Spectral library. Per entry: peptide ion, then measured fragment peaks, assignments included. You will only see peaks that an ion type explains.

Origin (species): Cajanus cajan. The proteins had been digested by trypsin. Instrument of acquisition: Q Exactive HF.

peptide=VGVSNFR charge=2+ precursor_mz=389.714
157.097	92	b2+
158.092	64	y1-NH3+
175.119	179	y1+
187.108	18	internal VS
202.082	57	internal SN
234.124	14	internal NF-CO
244.129	14	internal GVS
262.118	18	internal NF
305.161	99	y2-NH3+
322.187	51	y2+
349.150	14	internal SNF
419.204	45	y3-NH3+
436.230	63	y3+
505.247	21	y4-H2O+
506.236	48	y4-NH3+
523.262	543	y4+
605.307	14	y5-NH3+
622.330	243	y5+
661.341	43	y6-H2O+
662.326	55	y6-NH3+
679.352	999	y6+
Confidence: 0.99

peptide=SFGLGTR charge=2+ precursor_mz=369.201
131.081	15	internal GT-CO
143.118	47	internal GL-CO
157.109	15	y1-H2O+
158.092	136	y1-NH3+
159.076	31	internal GT
171.113	28	internal GL
175.119	293	y1+
207.113	999	a2+
228.134	22	internal GLG
235.108	96	b2+
259.140	25	y2-NH3+
276.167	14	y2+
292.130	55	b3+
316.162	90	y3-NH3+
333.188	150	y3+
446.273	104	y4+
486.267	66	y5-NH3+
503.294	995	y5+
650.363	39	y6+
Confidence: 0.99

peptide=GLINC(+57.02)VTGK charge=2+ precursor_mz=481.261
130.087	86	y1-NH3+
133.043	39	imm(C(cam))
143.118	809	a2+
147.113	112	y1+
159.077	13	internal TG
171.113	185	b2+
183.113	57	internal VT-H2O
186.124	68	y2-H2O+
200.139	10	internal IN-CO
201.124	31	internal VT
204.134	240	y2+
228.134	96	internal IN
232.111	70	internal C(+57.02)V-CO
247.086	33	internal NC(+57.02)-CO
260.106	50	internal C(+57.02)V
275.081	290	internal NC(+57.02)
284.197	26	b3+
287.172	36	y3-H2O+
305.182	661	y3+
343.144	35	internal C(+57.02)VT-H2O
361.155	62	internal C(+57.02)VT
374.149	184	internal NC(+57.02)V
386.240	37	y4-H2O+
388.165	142	internal INC(+57.02)
404.251	220	y4+
475.197	72	internal NC(+57.02)VT
487.234	11	internal INC(+57.02)V
546.273	17	y5-H2O+
547.255	12	y5-NH3+
564.281	335	y5+
660.313	32	y6-H2O+
661.298	200	y6-NH3+
678.324	999	y6+
774.385	36	y7-NH3+
791.408	518	y7+
Confidence: 0.99